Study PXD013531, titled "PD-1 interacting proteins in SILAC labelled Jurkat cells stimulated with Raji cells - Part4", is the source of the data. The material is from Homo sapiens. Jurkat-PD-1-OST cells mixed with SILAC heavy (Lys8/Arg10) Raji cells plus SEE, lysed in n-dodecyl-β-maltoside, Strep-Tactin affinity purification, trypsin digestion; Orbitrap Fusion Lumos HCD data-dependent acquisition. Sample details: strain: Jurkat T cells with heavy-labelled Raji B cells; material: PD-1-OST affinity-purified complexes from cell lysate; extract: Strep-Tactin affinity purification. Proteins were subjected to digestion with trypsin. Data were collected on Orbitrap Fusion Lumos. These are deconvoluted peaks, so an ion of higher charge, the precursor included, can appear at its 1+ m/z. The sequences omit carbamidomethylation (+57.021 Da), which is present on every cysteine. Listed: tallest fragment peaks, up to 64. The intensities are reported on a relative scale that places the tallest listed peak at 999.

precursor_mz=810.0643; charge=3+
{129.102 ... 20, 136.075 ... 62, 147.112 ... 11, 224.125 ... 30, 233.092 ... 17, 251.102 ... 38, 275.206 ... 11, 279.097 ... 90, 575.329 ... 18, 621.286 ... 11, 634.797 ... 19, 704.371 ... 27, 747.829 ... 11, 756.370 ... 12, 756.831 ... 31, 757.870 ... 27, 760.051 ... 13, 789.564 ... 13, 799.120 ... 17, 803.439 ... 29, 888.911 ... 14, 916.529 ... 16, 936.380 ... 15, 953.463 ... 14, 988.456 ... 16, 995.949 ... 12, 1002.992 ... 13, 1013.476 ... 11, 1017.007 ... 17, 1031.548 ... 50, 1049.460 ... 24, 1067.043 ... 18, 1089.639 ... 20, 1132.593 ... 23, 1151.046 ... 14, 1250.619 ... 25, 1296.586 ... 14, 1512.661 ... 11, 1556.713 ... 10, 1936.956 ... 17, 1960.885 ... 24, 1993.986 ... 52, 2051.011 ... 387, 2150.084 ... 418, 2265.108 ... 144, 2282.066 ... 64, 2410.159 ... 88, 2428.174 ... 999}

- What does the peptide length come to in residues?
  The peptide has 21 residues.

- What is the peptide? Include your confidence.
  YDVGGGERFDSLTDLVEHYKK 99%

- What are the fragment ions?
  {"parent": 2428.17, "y19": 2150.08, "y18": 2051.01, "y20": 2265.11, "b2": 279.10, "b20": 2282.07, "Imm-Y": 136.08, "y17": 1993.99, "y8": 1031.55, "a2": 251.10, "b14²⁺": 756.83, "y6": 803.44, "y5": 704.37, "y9": 1132.59, "y1-H2O": 129.10, "y4": 575.33, "y16": 1936.96, "y18-H2O²⁺": 1017.01, "y7": 916.53, "b12": 1296.59, "b18²⁺": 995.95, "y2": 275.21, "y1": 147.11, "b14": 1512.66, "b14-H2O²⁺": 747.83}

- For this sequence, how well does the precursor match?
  From the calculated m/z, 810.0642, an error of +0.2 ppm follows.

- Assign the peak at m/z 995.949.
  At m/z 995.949 the ion is b18²⁺, which denotes the first 18 residues (YDVGGGERFDSLTDLVEH), charge 2+.

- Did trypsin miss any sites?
  Yes: after R8 and K20 (2 in all).